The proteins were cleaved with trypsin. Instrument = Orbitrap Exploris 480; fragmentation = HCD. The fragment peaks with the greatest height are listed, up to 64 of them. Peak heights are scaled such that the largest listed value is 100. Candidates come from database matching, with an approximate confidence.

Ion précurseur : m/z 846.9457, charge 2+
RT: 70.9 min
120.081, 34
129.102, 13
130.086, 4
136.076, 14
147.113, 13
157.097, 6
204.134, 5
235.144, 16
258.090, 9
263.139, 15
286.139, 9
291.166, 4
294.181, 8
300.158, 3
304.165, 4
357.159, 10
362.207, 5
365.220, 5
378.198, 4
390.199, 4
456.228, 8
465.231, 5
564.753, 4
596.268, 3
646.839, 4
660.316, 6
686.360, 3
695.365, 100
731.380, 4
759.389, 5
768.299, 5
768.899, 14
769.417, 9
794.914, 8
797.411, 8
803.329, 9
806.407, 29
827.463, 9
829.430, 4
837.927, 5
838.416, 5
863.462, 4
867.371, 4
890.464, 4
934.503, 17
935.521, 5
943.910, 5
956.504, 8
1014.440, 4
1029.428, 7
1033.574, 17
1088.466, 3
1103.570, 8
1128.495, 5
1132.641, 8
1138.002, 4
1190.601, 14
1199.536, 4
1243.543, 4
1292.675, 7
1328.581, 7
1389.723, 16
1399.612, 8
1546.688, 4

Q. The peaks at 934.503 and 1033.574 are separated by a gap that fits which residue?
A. The residue matching the gap of 99.071 is valine (V), residue mass 99.068.

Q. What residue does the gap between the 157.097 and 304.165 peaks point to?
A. Subtraction gives 147.068, which matches the residue mass of phenylalanine (F) (147.068).

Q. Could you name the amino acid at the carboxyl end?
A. Residue: lysine (K).

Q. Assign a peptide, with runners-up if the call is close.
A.
#1 VGFPC[Carbamidomethyl]VVKPLMSSSGK, confident, 99%

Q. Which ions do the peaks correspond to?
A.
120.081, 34 imm. F
129.102, 13 a2
130.086, 4 y1-17
136.076, 14 unassigned
147.113, 13 y1
157.097, 6 b2
204.134, 5 y2
235.144, 16 unassigned
258.090, 9 int PC[Carbamidomethyl]
263.139, 15 unassigned
286.139, 9 unassigned
291.166, 4 y3
294.181, 8 unassigned
300.158, 3 unassigned
304.165, 4 b3
357.159, 10 int PC[Carbamidomethyl]V
362.207, 5 unassigned
365.220, 5 unassigned
378.198, 4 y4
390.199, 4 unassigned
456.228, 8 int PC[Carbamidomethyl]VV
465.231, 5 y5
564.753, 4 unassigned
596.268, 3 y6
646.839, 4 y12^2+
660.316, 6 b6
686.360, 3 y13-18^2+
695.365, 100 y13^2+
731.380, 4 unassigned
759.389, 5 b7
768.299, 5 unassigned
768.899, 14 y14^2+
769.417, 9 unassigned
794.914, 8 unassigned
797.411, 8 y15^2+
803.329, 9 unassigned
806.407, 29 y8
827.463, 9 unassigned
829.430, 4 unassigned
837.927, 5 unassigned
838.416, 5 unassigned
863.462, 4 unassigned
867.371, 4 unassigned
890.464, 4 unassigned
934.503, 17 y9
935.521, 5 unassigned
943.910, 5 unassigned
956.504, 8 unassigned
1014.440, 4 unassigned
1029.428, 7 unassigned
1033.574, 17 y10
1088.466, 3 unassigned
1103.570, 8 unassigned
1128.495, 5 unassigned
1132.641, 8 y11
1138.002, 4 unassigned
1190.601, 14 unassigned
1199.536, 4 unassigned
1243.543, 4 unassigned
1292.675, 7 y12
1328.581, 7 unassigned
1389.723, 16 y13
1399.612, 8 unassigned
1546.688, 4 unassigned

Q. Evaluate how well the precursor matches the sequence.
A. The calculated m/z is 846.9442, so the error is +1.7 ppm.

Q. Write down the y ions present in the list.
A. y1, y2, y3, y4, y5, y6, y8, y9, y10, y11, y12, y13, y14 and y15.